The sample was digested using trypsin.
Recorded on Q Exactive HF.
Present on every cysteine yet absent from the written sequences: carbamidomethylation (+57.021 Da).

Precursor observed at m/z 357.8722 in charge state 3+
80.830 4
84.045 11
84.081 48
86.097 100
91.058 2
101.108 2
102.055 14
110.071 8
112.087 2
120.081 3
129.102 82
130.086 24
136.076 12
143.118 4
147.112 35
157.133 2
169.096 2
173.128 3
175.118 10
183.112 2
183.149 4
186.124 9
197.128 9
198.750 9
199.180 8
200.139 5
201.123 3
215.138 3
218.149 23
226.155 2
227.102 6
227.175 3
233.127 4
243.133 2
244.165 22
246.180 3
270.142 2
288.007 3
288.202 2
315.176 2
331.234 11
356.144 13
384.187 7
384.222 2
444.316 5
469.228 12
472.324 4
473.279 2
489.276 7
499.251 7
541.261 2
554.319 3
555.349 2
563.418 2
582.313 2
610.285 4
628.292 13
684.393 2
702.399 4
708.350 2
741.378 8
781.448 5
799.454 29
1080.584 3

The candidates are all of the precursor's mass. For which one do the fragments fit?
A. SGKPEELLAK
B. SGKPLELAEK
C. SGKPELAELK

Which one? A, SGKPEELLAK. Ion types: b and y; matched: 9 for A, 3 for B and 4 for C.

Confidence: firm
Fragment assignments: Imm-E-H2O (84.045) | Imm-K-NH3 (84.081) | Imm-L/I (86.097) | Imm-K (101.108) | Imm-E (102.055) | y1-H2O (129.102) | y1-NH3 (130.086) | y1 (147.112) | internal GK (186.124) | internal LL-CO (199.180) | y2-H2O (200.139) | y2-NH3 (201.123) | internal EL-CO (215.138) | y2 (218.149) | internal KP (226.155) | internal PE (227.102) | internal LL (227.175) | internal EL (243.133) | y3 (331.234) | internal PEE (356.144) | y4 (444.316) | internal PEEL (469.228) | b5 (499.251) | y5-H2O (555.349) | internal PEELL (582.313) | b6-H2O (610.285) | b6 (628.292) | y6-H2O (684.393) | y6 (702.399) | b7 (741.378) | y7-H2O (781.448) | y7 (799.454)